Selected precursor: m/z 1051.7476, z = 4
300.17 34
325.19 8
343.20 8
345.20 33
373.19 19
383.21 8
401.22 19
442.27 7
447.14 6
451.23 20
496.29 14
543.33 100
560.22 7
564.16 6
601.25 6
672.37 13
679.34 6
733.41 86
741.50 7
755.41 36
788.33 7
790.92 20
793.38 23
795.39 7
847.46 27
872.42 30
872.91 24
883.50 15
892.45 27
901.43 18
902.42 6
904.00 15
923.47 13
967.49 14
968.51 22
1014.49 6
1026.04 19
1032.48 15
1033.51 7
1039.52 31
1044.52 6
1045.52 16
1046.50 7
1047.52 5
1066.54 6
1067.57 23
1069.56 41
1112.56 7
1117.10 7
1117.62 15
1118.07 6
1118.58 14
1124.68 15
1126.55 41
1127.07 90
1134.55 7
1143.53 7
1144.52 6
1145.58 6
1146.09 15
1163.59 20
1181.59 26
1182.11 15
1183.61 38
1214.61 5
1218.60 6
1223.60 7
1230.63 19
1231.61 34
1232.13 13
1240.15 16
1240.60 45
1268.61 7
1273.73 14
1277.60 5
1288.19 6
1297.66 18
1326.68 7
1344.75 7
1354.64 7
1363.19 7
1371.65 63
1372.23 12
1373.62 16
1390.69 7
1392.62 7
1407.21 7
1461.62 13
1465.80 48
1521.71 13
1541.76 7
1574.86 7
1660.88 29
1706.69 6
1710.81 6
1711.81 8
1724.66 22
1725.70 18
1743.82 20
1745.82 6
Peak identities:
ion	m/z
y5	543.33
y7	755.41
y8	883.50
y10	1124.68
y13	1465.80
y13^2+	733.41
y14^2+	790.92
y15^2+	847.46
y16^2+	904.00
y17^2+	968.51
y18^2+	1026.04
y19^2+	1069.56
y20^2+	1127.07
y21^2+	1183.61
y22^2+	1240.15
y23^2+	1297.66
y24^2+	1363.19
y27^2+	1521.71
b2	300.17
b3	401.22
b6	672.37
b8	901.43
b9	1032.48
b15	1724.66
y20-H2O^2+	1118.07
b3-H2O	383.21
b4-H2O	496.29
b10-H2O	1143.53
b15-H2O	1706.69
int EDDS	447.14
y20-H2O^2+ isotope	1118.58
Potential peptides:
* LWTLSANDMEDDSMDLIDSDELLDPEDLKKPDPASLR selected as M+1 (90%)
Calculated monoisotopic mass: 4201.9559 Da
Explained intensity: 46%
Cleavages seen: 22 of 36
Protein: Anamorsin (CIAPIN1, Q6FI81)
Protein positions: 197-233
Species: Homo sapiens
Observed mass: 4202.961 Da (M+1 peak)

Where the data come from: Sample species: Homo sapiens. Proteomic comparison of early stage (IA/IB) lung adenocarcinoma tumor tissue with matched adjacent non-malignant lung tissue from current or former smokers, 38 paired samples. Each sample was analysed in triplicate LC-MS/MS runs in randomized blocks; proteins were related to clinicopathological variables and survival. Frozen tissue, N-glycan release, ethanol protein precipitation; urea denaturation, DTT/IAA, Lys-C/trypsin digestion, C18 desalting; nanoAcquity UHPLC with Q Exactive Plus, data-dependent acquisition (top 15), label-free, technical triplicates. Conditions of this sample: material: lung tissue; clinical group: lung adenocarcinoma tumor; method: nanoLC-MS/MS, Q Exactive Plus, data-dependent, label-free. Proteins were cut into peptides with trypsin. Fragmentation mode: HCD.